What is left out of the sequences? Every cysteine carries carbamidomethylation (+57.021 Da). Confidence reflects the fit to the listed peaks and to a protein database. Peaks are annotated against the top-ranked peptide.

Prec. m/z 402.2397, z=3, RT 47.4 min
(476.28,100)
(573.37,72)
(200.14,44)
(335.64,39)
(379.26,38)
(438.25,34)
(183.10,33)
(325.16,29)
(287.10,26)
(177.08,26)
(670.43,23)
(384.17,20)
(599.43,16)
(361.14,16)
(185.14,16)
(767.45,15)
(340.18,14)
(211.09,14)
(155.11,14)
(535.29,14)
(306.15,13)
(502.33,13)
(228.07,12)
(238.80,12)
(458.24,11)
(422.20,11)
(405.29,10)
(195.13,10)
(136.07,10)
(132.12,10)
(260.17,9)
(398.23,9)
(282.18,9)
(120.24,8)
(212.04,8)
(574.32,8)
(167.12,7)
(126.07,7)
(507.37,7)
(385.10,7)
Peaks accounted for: y1-H2O (167.12); y1 (185.14); a2 (200.14); b2-NH3 (211.09); b2 (228.07); y4++ (238.80); y2 (282.18); y5++ (287.10); b3 (325.16); y6++ (335.64); y3 (379.26); y7++ (384.17); b4 (438.25); y4-H2O (458.24); y4 (476.28); a5 (507.37); b5 (535.29); y5 (573.37); y5 M+1 (574.32); y6 (670.43); y7 (767.45)
Hits: {"NLPLPPPPPPR(+10)": "99%"}
Modified residues: a heavy SILAC label on R11 | Chemical formula: C51[13C]6H91N11[15N]4O13 | Theoretical neutral mass: 1203.7003 Da | Precursor error: -2.5 ppm | Matched intensity: 69% | Bonds covered: 9 of 10 | Organism: Homo sapiens | Order not shown by the fragments: N1-L2

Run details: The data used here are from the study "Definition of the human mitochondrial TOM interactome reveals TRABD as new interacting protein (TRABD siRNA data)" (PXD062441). Species sampled: Homo sapiens. Conditions of this sample: strain: HEK293 Flp-In T-REx; material: whole cell lysate; medium: SILAC DMEM high glucose with 10% dialyzed FBS; time: 72 h after siRNA transfection; silac mix: TRABD siRNA versus non-targeting siRNA. Digestion: trypsin. Peptides were fragmented with HCD and the spectra were recorded on Orbitrap Ascend. Low-resolution MS/MS; allow 0.5 m/z on fragment masses.